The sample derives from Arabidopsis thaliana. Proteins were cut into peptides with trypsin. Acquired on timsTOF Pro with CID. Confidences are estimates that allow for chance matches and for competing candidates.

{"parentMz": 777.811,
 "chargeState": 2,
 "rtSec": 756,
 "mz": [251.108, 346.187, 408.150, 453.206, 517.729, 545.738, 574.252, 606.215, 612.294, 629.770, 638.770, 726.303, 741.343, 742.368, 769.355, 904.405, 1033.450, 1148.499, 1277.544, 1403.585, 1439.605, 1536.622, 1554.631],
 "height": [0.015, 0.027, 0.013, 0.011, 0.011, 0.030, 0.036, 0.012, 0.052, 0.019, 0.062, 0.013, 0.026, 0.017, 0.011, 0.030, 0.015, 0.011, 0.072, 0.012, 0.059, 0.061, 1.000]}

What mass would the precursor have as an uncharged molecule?
1553.607 Da [(m/z − 1.00728) × 2].

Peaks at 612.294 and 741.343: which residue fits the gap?
The separation is 129.049, consistent with glutamate (E) at residue mass 129.043.

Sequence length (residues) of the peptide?
Residue count: 14.

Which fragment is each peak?
y4 at 346.187, y6 +HE at 612.294, y7 +E at 741.343, y8 +Y at 904.405, y9 +E at 1033.450, y10^2 +G at 545.738, y11^2 +G at 574.252, y12^2 +E at 638.770, y13 +Y at 1439.605, b3 +DYE at 408.150, y12-H2O^2 at 629.770, a2 at 251.108, precursor at 1554.631

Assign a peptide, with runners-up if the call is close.
DYEGGEYEHEGGGR
Est. probability: 99%
Other candidates: none

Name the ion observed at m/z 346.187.
The peak at m/z 346.187 is y4: the last 4 residues (GGGR), charge 1+.

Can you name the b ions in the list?
b3.